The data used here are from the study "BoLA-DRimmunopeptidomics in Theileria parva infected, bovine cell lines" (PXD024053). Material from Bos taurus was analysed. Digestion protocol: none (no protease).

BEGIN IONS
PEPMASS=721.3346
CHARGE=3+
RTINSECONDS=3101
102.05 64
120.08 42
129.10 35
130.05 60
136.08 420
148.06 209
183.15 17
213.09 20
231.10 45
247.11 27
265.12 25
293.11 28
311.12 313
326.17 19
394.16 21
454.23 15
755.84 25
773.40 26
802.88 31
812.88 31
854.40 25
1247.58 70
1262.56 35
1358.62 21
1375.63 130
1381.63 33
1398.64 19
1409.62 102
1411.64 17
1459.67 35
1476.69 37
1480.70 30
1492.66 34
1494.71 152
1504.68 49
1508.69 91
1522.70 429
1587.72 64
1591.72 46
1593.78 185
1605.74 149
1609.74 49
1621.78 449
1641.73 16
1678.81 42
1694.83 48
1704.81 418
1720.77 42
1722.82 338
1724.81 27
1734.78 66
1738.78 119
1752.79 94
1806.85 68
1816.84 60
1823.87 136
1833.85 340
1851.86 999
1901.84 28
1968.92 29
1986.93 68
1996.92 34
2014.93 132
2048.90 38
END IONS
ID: LPDQYRKQCDQFVTEYE
ID confidence: confident
Alternatives: none in contention
Calculated monoisotopic mass: 2160.9786 Da | Error: +1.5 ppm | Bonds covered: 11 of 16 | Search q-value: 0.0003 | From protein: Prosaposin (PSAP, P26779) | Protein positions: 444-460 | Taxon: Bos taurus | Measured neutral mass: 2160.982 Da | Order taken from the database: P2-D3, Y5-R6, K7-D10
Labelled peaks: 102.05 imm(E); 120.08 imm(F); 130.05 y1-H2O+; 136.08 imm(Y); 148.06 y1+; 183.15 a2+; 213.09 int PD; 231.10 int TE; 293.11 y2-H2O+; 311.12 y2+; 326.17 b3+; 394.16 int TEY; 454.23 b4+; 773.40 b6+; 802.88 b13-NH3++; 1247.58 b10+; 1358.62 b11-NH3+; 1375.63 b11+; 1494.71 a12+; 1522.70 b12+; 1593.78 a13+; 1621.78 b13+; 1694.83 a14+; 1704.81 b14-H2O+; 1722.82 b14+; 1823.87 a15+; 1833.85 b15-H2O+; 1851.86 b15+; 1986.93 a16+; 1996.92 b16-H2O+; 2014.93 b16+; 2048.90 y16+